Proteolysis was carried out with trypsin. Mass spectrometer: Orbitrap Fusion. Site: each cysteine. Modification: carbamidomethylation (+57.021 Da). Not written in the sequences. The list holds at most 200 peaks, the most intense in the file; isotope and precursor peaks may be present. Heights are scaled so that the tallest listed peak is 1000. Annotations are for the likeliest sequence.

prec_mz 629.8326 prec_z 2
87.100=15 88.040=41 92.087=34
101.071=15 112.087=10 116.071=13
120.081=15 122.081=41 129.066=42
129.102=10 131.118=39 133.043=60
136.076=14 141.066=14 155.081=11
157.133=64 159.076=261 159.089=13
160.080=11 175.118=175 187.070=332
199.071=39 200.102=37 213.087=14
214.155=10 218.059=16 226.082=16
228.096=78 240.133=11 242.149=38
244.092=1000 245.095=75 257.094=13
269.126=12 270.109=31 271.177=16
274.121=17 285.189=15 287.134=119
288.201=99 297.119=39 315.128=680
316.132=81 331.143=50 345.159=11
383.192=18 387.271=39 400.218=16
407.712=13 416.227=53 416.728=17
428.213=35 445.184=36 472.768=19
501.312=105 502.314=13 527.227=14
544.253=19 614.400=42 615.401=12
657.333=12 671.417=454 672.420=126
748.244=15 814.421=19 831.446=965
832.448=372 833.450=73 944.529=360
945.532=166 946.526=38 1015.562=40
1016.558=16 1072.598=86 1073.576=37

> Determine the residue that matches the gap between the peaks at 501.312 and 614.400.
The observed gap, 113.088, agrees with the residue mass of leucine or isoleucine (L/I), 113.084.

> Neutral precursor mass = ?
It is 1257.651 Da, since (m/z − 1.00728) × 2 gives that value.

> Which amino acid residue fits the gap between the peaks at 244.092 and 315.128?
Subtraction gives 71.036, which matches the residue mass of alanine (A) (71.037).

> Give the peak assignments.
y1 +R = 175.118, y2 +L = 288.201, y3 +V = 387.271, y4 +N = 501.312, y5 +L = 614.400, y6 +G = 671.417, y7 +C = 831.446, y7 2+ = 416.227, y8 +I = 944.529, y8 2+ = 472.768, y9 +A = 1015.562, b2 +DA = 187.070, b3 +G = 244.092, b4 +A = 315.128, b5 +I = 428.213, y2-NH3 = 271.177, y7-NH3 = 814.421, y7-NH3 2+ = 407.712, b3-H2O = 226.082, b4-H2O = 297.119, a1 = 88.040, a2 = 159.076, a4 = 287.134, a5 = 400.218, int. AG-CO = 101.071, int. AG = 129.066, int. AGA = 200.102, int. CG = 218.059, int. GAI = 242.149, int. IC = 274.121, int. ICG = 331.143, int. AIC = 345.159, int. CGLN = 445.184, R-NH3 immonium = 112.087, C(cam) immonium = 133.043, a2 M+1 = 160.080, b3 M+1 = 245.095, b4 M+1 = 316.132, y7 2+ M+1 = 416.728, y4 M+1 = 502.314, y5 M+1 = 615.401, y6 M+1 = 672.420, y7 M+1 = 832.448, y7 M+2 = 833.450, y8 M+1 = 945.532, y9 M+1 = 1016.558

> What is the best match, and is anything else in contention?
{"DAGAICGLNVLR": "firm, 99%"}

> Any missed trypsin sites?
Zero missed sites.

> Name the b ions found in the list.
b2, b3, b4 and b5.